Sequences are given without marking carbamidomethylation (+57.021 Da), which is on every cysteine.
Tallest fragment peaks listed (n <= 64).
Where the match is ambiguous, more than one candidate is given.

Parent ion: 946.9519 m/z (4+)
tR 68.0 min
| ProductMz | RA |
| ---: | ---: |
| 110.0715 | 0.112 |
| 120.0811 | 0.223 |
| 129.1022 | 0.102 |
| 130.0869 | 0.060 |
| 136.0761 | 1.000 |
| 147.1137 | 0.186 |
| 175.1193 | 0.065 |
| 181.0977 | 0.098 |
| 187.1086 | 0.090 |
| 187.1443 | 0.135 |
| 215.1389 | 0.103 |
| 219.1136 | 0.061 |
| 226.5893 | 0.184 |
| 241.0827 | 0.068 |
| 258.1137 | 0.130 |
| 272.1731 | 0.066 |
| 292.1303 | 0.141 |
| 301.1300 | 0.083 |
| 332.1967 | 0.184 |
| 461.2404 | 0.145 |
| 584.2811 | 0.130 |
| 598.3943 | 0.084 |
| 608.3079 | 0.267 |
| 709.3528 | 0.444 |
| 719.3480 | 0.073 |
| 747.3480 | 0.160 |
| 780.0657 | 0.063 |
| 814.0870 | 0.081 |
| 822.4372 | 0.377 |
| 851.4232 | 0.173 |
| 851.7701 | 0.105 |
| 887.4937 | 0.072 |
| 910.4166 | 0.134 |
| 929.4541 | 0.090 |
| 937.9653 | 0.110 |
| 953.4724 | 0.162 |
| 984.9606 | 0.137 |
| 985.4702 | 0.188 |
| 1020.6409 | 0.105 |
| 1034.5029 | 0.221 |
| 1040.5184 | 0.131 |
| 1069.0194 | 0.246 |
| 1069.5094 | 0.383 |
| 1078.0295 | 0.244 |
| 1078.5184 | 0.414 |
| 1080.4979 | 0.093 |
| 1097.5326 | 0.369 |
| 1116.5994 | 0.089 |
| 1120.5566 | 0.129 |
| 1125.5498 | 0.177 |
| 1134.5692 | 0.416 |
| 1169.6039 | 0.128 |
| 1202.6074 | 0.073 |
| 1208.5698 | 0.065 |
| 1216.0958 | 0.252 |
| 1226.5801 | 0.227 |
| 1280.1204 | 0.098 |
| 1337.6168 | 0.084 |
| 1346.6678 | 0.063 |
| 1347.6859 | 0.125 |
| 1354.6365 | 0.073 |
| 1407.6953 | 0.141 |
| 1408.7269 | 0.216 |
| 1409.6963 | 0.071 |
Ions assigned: y1 147.11, y3 332.20, y4 461.24, y5 608.31, y6 709.35, y7 822.44, y8 953.47, y9 1040.52, y10 1097.53, y11 1226.58, y12 1354.64, b2 219.11, b5 584.28, b6 747.35, b7 910.42, b17++ 984.96, b18++ 1034.50, b19++ 1078.03, b20++ 1134.57, b21++ 1216.10, b22++ 1280.12, y1-H2O 129.10, y1-NH3 130.09, y11-H2O 1208.57, y12-NH3 1337.62, y18-NH3++ 985.47, b9-H2O 1080.50, b19-H2O++ 1069.02, b19-NH3++ 1069.51, b20-H2O++ 1125.55, internal-VS 187.11, internal-LT-CO 187.14, internal-LT 215.14, internal-YQ 292.13, internal-HY 301.13, immonium H 110.07, immonium F 120.08, immonium Y 136.08
Top candidate: AFVEHYYSTFDANRPGLVSLYQEGSMLTFEGQK
Probability correct: 0.99
Mods: none
Monoisotopic mass: 3783.7879 Da
Order taken from the database: A1-F2, V3-H5, S8-L17, G31-Q32

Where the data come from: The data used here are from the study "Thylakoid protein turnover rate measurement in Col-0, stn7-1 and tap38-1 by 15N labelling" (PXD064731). Sampled organism(s): Arabidopsis thaliana. Sample conditions: strain: Col-0; genotype: wild type; treatment: 15N metabolic labelling. The protein sample was treated with trypsin for digestion. For these measurements the instrument was Orbitrap Exploris 240 and fragmentation was done by HCD.